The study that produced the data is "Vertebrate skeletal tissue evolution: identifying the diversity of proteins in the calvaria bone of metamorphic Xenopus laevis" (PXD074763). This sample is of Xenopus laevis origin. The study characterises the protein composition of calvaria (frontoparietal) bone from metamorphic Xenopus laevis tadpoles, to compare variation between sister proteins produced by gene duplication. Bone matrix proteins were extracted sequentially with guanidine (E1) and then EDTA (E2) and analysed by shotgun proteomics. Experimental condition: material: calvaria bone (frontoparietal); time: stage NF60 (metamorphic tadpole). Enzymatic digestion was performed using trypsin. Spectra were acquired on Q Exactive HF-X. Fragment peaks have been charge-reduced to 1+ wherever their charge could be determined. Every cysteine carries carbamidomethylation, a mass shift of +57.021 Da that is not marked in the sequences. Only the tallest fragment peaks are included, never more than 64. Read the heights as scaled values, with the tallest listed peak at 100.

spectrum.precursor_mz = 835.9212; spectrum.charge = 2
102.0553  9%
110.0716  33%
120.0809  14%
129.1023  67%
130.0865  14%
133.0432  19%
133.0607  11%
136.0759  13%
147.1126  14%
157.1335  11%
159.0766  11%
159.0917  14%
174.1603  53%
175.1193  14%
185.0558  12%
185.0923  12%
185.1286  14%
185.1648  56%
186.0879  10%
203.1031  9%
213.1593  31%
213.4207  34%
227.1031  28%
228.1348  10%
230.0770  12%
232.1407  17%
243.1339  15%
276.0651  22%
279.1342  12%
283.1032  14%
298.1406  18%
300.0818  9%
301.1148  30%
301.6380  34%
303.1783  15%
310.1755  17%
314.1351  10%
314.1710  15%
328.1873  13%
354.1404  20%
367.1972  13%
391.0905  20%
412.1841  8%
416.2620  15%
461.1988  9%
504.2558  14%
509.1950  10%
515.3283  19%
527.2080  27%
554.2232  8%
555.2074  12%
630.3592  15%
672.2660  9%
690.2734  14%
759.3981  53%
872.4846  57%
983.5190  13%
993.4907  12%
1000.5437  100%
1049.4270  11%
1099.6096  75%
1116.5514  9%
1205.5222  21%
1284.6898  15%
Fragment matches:
102.0553: Imm-E
129.1023: a2
175.1193: y1
232.1407: y2
301.1148: internal-DGQ
303.1783: y3
328.1873: internal-DVI
416.2620: y4
515.3283: y5
554.2232: b6-H2O
555.2074: b6-NH3
630.3592: y6
759.3981: y7
872.4846: y8
983.5190: y9-NH3
1000.5437: y9
1099.6096: y10
1284.6898: y12
What it could be: {"VGDDGQVQIEDVIAGR": "secure"}
Modified residues: none
Theoretical neutral mass: 1669.8271 Da
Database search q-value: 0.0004
Precursor neutral mass: 1669.828 Da
Stretches of unproven order: V1-D4, G5-Q6